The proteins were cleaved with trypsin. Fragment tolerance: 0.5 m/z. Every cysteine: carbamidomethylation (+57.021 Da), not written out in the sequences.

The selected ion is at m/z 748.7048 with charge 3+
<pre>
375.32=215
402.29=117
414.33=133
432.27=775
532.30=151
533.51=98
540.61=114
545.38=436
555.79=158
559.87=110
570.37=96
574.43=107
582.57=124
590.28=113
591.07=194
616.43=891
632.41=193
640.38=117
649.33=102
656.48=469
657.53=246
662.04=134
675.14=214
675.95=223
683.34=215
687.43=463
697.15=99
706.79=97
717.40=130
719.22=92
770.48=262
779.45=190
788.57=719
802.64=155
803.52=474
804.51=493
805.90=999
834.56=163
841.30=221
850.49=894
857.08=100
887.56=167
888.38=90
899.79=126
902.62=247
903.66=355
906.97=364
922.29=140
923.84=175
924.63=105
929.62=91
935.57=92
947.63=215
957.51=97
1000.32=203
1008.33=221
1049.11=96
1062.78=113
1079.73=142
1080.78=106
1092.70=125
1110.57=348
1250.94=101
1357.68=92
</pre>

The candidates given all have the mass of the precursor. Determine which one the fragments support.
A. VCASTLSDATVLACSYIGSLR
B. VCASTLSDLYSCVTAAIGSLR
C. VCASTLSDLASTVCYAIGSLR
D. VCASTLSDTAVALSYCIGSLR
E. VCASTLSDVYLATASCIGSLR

The answer is B, VCASTLSDLYSCVTAAIGSLR. Matches among the b and y ions: 8 for A, 15 for B, 12 for C, 9 for D and 9 for E.

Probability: 0.99
Fragment assignments: {"375.32": "y3", "414.33": "y4-H2O", "432.27": "y4", "545.38": "y5", "555.79": "b10 2+", "590.28": "b11-H2O 2+", "616.43": "y6", "632.41": "b6", "649.33": "y12 2+", "687.43": "y7", "770.48": "y8-H2O or b14-H2O 2+", "779.45": "b14 2+", "788.57": "y8", "805.90": "b15-H2O 2+", "834.56": "b8", "850.49": "b16 2+", "887.56": "y9", "888.38": "y9 isotope", "906.97": "b17 2+", "935.57": "b18 2+", "947.63": "b9", "957.51": "y18 2+", "1110.57": "b10", "1357.68": "b12"}